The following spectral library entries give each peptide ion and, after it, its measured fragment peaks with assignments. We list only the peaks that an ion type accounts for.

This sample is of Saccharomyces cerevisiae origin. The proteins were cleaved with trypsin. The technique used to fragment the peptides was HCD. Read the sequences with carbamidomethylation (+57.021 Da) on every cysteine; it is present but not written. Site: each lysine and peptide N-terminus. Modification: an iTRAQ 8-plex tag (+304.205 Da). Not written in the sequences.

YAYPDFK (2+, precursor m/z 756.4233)
136.076 : 212 Y immonium
305.214 : 480 intact tag
440.283 : 544 a1+
451.320 : 280 y1+
468.278 : 1000 b1+
511.319 : 96 a2+
539.315 : 702 b2+
598.388 : 452 y2+
674.382 : 303 a3+
702.378 : 318 b3+
810.468 : 411 y4+
914.456 : 147 b5+
973.532 : 95 y5+
Probability: 0.99

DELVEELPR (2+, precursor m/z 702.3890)
175.118 : 536 y1+
255.145 : 745 y2-NH3+
272.171 : 691 y2+
358.160 : 234 int(VEE)
385.255 : 642 y3+
420.241 : 294 b1+
514.298 : 542 y4+
549.283 : 352 b2+
662.368 : 696 b3+
761.436 : 368 b4+
855.493 : 344 y7+
890.478 : 336 b5+
984.535 : 1000 y8+
1019.520 : 223 b6+
Probability: 0.99

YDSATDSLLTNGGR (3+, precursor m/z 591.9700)
158.092 : 247 y1-NH3+
175.119 : 209 y1+
215.114 : 85 y2-NH3+
217.082 : 124 int(TD)
272.135 : 155 y3-NH3+
289.162 : 143 y3+
305.214 : 118 intact tag
386.178 : 225 y4-NH3+
403.204 : 325 y4+
440.283 : 131 a1+
468.277 : 391 b1+
487.226 : 116 y5-NH3+
504.252 : 986 y5+
583.305 : 976 b2+
599.326 : 120 y6-H2O+
600.310 : 82 y6-NH3+
617.336 : 1000 y6+
642.342 : 130 a3+
652.326 : 501 b3-H2O+
670.337 : 947 b3+
713.379 : 255 a4+
723.364 : 108 b4-H2O+
730.421 : 231 y7+
741.374 : 661 b4+
817.452 : 266 y8+
824.411 : 90 b5-H2O+
842.421 : 86 b5+
932.479 : 125 y9+
957.447 : 279 b6+
1026.469 : 234 b7-H2O+
1044.480 : 113 b7+
Probability: 0.99

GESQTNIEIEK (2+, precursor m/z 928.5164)
305.214 : 807 intact tag
362.236 : 276 b1+
451.320 : 824 y1+
463.283 : 376 a2+
491.278 : 613 b2+
580.363 : 517 y2+
678.373 : 420 a4+
693.444 : 434 y3+
706.370 : 705 b4+
779.417 : 249 a5+
807.419 : 459 b5+
822.489 : 494 y4+
921.461 : 1000 b6+
1006.540 : 295 a7+
1034.541 : 773 b7+
1163.584 : 586 b8+
1405.706 : 317 b10+
Probability: 0.99